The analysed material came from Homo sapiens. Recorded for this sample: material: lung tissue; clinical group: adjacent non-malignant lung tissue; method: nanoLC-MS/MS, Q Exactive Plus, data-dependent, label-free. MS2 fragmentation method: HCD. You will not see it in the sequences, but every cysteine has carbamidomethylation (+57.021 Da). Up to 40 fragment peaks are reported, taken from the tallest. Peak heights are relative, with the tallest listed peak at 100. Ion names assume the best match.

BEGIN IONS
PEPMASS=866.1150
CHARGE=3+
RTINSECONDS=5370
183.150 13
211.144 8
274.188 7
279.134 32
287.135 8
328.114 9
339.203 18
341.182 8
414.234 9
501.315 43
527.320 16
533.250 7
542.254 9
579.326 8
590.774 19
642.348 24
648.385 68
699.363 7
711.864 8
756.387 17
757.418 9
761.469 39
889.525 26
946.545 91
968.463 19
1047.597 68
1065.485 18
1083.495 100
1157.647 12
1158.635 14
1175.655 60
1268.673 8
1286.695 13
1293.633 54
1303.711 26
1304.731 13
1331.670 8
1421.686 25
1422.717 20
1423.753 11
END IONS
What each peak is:
274.188 y2
501.315 y5
648.385 y6
761.469 y7
889.525 y8
946.545 y9
1047.597 y10
1175.655 y11
1303.711 y12
757.418 y14++
414.234 b4
527.320 b5
642.348 b6
699.363 b7
756.387 b8
968.463 b10
1083.495 b11
542.254 b11++
590.774 b12++
1293.633 b13
1421.686 b14
1157.647 y11-H2O
1158.635 y11-NH3
579.326 y11-H2O++
1286.695 y12-NH3
341.182 b7-H2O++
1065.485 b11-H2O
533.250 b11-H2O++
183.150 internal PL-CO
211.144 internal PL
287.135 internal QTG
328.114 internal PDD
339.203 internal PLQ
Proposed sequence: KGLDLN(+0.98)GGPDDPLQQTGQLFGGLVR
P(correct): 99%
Mods: deamidation on N6; Intensity explained: 90%; Protein: Band 3 anion transport protein (SLC4A1, P02730); Precursor neutral mass: 2595.323 Da; Order taken from the database: K1-D4, P9-D10, G21-L23, V24-R25